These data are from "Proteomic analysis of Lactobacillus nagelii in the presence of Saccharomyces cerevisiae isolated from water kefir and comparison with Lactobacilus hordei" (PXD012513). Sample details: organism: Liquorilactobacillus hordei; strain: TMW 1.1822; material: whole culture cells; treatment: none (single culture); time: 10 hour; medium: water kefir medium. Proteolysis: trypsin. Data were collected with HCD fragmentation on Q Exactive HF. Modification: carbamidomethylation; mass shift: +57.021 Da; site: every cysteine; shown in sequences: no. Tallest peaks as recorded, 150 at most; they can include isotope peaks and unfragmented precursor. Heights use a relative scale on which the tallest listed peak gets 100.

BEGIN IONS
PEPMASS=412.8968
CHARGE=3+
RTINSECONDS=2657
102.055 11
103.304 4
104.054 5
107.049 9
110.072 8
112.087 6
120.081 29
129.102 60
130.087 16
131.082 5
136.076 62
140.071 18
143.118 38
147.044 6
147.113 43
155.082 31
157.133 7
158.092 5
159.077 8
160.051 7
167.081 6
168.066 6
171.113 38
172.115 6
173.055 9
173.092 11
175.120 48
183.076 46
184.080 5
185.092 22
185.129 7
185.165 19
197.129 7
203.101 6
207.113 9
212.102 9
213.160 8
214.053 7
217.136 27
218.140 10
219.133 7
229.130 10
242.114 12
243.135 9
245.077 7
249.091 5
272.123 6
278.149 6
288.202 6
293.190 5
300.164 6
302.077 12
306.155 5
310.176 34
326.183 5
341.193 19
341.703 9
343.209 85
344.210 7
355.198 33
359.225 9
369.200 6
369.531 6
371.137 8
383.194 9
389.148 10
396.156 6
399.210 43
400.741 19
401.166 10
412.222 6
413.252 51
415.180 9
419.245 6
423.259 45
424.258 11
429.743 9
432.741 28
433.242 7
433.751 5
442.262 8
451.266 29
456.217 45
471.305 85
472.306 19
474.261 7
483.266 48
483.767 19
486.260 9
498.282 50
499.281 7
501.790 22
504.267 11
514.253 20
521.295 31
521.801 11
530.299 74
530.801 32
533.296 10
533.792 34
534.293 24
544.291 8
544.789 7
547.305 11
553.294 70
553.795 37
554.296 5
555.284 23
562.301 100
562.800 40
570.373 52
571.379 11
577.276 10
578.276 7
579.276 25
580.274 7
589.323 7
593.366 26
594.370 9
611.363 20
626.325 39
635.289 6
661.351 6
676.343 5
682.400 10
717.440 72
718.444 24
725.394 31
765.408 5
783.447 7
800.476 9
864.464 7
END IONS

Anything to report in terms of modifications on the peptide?
Reportable modification: yes; oxidation on M5.

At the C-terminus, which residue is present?
Arginine, i.e. R.

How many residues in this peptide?
The peptide has 11 residues.

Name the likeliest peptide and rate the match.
{"LGTTM(+15.99)FVKPAR": "high, 99%"}

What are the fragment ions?
M immonium 104.054, R-NH3 immonium 112.087, F immonium 120.081, a2 143.118, y1-NH3 158.092, b2 171.113, b2 isotope 172.115, y1 175.120, y2-NH3 229.130, y3-NH3 326.183, y3 343.209, y3 isotope 344.210, b4-H2O 355.198, y6²⁺ 359.225, int. TM(+15.99)F 396.156, y7-CH4SO²⁺ 400.741, y7²⁺ 432.741, y7²⁺ isotope 433.242, y8-CH4SO²⁺ 451.266, y4 471.305, y4 isotope 472.306, y8-H2O²⁺ 474.261, y8²⁺ 483.266, y8²⁺ isotope 483.767, y9-CH4SO²⁺ 501.790, y10-CH4SO²⁺ 530.299, y10-CH4SO²⁺ isotope 530.801, y9²⁺ 533.792, y9²⁺ isotope 534.293, y10-H2O²⁺ 553.294, y10-H2O²⁺ isotope 553.795, y10-H2O²⁺ 2nd isotope 554.296, y10²⁺ 562.301, y10²⁺ isotope 562.800, y5 570.373, y5 isotope 571.379, y6 717.440, y6 isotope 718.444, y7-CH4SO 800.476